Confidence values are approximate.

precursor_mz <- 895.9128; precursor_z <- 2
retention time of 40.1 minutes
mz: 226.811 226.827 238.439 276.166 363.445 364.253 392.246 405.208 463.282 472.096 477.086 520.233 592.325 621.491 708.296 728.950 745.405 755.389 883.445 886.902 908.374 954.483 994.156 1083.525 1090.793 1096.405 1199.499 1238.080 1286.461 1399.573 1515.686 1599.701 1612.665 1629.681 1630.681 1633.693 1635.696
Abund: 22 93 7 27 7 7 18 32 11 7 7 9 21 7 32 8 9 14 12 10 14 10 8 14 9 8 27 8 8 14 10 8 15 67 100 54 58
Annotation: y2 +TR = 276.166; y3 +E = 405.208; y4 +D = 520.233; y6 +GM = 708.296; y8 +AE = 908.374; y10 +YQ = 1199.499; y12 +AE = 1399.573; b1 +[TMTpro]-S = 392.246; b2 +A = 463.282; b3 +E = 592.325; b4 +Y = 755.389; b5 +Q = 883.445; b6 +A = 954.483; b7 +E = 1083.525; a1 = 364.253; precursor-H2O++ = 886.902
Candidate: [TMTpro]-SAEYQAEGMDETR
Conf.: 0.99
Other candidates: none found
PTMs: a TMTpro tag on the N-terminus; Elemental formula: C67[13C]7H116N18[15N]2O29S; Calculated monoisotopic mass: 1789.8113 Da; Explained intensity: 34%; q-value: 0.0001; Protein match: ATP-dependent Clp protease subunit (clpA, Q6MNG8); Protein's organism: Bdellovibrio bacteriovorus

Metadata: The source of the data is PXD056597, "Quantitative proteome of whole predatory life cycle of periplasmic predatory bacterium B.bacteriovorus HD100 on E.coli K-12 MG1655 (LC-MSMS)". Sample organism: Bdellovibrio bacteriovorus HD100. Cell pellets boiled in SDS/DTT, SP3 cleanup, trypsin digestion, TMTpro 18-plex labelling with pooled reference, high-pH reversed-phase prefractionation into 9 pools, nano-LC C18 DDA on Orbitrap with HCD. Sample conditions: strain: HD100 and K-12 MG1655; material: cell pellet; genotype: wild type; medium: Ca/HEPES buffer. Digested with trypsin. Instrument | Orbitrap Fusion Lumos.